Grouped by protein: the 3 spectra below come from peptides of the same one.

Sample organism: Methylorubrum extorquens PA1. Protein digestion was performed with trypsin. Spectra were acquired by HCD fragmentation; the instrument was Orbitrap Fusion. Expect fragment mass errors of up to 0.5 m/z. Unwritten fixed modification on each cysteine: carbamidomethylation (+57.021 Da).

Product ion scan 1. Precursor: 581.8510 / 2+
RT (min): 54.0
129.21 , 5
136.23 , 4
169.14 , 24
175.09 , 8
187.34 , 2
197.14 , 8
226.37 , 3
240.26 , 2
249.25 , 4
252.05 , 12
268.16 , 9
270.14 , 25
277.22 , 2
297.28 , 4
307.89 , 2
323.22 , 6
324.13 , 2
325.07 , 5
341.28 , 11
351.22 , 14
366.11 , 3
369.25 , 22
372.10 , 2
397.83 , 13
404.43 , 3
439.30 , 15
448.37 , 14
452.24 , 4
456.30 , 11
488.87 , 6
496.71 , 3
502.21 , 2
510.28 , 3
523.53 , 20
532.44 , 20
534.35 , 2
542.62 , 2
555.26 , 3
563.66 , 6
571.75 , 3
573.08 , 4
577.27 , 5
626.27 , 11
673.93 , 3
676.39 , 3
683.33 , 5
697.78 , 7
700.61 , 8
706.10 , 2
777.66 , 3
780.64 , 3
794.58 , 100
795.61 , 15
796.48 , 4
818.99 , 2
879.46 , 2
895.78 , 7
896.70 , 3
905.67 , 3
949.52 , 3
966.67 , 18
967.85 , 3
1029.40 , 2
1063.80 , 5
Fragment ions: y(1) = 175.09, y(4) = 456.30, y(6) = 626.27, y(8) = 794.58, y(8)^2+ = 397.83, y(10) = 966.67, y(11)^2+ = 532.44, b(2) = 197.14, b(3) = 268.16, b(4) = 369.25, y(2)-H2O = 270.14, y(10)-NH3 = 949.52, y(11)-H2O^2+ = 523.53, b(4)-H2O = 351.22, a(2) = 169.14, a(3) = 240.26, a(4) or y(3)-H2O = 341.28, y(4)-NH3 or y(9)-H2O^2+ = 439.30, b(5)-H2O or y(9)^2+ = 448.37, y(8) isotope = 795.61, y(10) isotope = 967.85
Top hit: VPATPAGLPAIR
Certainty: confident

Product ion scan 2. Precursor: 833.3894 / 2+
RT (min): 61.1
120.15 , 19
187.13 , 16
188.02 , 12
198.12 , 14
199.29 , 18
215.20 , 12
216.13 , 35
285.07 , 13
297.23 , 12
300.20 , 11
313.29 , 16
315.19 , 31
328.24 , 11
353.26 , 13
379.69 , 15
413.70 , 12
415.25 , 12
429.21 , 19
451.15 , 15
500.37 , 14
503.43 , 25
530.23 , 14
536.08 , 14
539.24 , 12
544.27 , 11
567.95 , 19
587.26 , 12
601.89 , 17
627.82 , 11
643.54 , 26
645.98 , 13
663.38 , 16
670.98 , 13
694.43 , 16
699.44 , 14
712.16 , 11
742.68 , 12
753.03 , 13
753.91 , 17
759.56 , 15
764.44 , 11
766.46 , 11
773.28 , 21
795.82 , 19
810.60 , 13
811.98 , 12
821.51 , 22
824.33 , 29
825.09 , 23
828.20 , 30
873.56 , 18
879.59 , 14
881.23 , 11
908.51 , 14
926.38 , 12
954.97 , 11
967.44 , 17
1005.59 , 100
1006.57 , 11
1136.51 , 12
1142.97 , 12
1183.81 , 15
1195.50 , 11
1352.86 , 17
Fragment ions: y(8) = 908.51, y(9) = 1005.59, y(9)^2+ = 503.43, y(10) = 1136.51, b(2) = 216.13, b(3) = 315.19, b(4) = 429.21, b(5) = 530.23, b(9) = 926.38, b(2)-H2O = 198.12, b(3)-H2O = 297.23, parent-H2O^2+ = 824.33, imm. F = 120.15, y(9) isotope = 1006.57
Top hit: NTVNTMPPATMDAFR
Certainty: confident

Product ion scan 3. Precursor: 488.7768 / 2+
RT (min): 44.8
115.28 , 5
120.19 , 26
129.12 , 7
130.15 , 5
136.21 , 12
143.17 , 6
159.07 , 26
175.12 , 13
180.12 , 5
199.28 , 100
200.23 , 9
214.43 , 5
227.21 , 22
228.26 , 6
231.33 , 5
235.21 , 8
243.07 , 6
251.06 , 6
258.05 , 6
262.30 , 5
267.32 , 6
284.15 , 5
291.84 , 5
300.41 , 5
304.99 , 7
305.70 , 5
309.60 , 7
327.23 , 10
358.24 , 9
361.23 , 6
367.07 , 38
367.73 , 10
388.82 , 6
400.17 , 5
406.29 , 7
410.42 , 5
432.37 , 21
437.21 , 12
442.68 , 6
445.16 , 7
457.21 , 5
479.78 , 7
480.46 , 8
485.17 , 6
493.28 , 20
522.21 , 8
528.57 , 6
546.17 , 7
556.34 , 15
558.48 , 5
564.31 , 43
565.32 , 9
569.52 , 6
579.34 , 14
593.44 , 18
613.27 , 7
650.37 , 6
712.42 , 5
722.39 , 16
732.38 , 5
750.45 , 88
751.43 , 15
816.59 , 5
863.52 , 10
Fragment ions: y(4) = 406.29, y(5) = 493.28, y(6) = 564.31, y(7) = 750.45, y(8) = 863.52, y(8)^2+ = 432.37, b(2) = 227.21, y(1)-H2O = 129.12, y(7)-H2O = 732.38, a(2) = 199.28, parent-H2O^2+ = 479.78, imm. W = 159.07, y(6) isotope = 565.32, y(7) isotope = 751.43
Top hit: LLWASTGTK
Certainty: confident

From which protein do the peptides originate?
Transaldolase (tal, A0AAX3WE21).

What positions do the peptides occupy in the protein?
VPATPAGLPAIR (142-153), LLWASTGTK (263-271), NTVNTMPPATMDAFR (288-302).

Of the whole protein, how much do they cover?
Covered residues: 36/941 (4%).